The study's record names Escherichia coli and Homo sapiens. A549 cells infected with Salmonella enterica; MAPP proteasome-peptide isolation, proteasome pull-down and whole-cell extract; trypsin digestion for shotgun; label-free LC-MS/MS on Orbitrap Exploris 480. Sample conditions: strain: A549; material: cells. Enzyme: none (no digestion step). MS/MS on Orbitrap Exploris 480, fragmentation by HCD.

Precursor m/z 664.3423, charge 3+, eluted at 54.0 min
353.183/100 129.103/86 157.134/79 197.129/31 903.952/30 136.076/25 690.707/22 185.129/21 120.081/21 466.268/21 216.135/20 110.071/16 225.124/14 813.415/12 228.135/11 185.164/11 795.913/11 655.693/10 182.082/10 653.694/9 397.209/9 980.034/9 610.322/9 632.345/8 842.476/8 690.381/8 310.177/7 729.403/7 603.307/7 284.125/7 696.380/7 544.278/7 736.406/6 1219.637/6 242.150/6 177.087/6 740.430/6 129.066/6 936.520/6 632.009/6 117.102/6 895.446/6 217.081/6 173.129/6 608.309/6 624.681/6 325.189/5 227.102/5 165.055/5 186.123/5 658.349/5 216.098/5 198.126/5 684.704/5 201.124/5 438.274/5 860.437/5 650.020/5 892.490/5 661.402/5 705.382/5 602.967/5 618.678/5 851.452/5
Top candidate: ALSESKEQEFGKLFSKY, probability 0.99
Precursor error: +0.2 ppm
Bonds covered: 8 of 16
Protein match: Protein MEMO1 (MEMO1, Q9Y316)
Organism: Homo sapiens
Observed mass: 1990.005 Da
Order not fixed by the main ion series: A1-L2, S5-F10, G11-L13
Annotated peaks:
ion	m/z
immonium F	120.081
immonium Y	136.076
a2	157.134
y1	182.082
b2	185.129
y2	310.177
y3	397.209
y4	544.278
y15(3+)	602.967
y15(3+) 13C	603.307
y13(2+)	795.913
y7	842.476
y14(2+)	860.437
y15-17(2+)	895.446
y15(2+)	903.952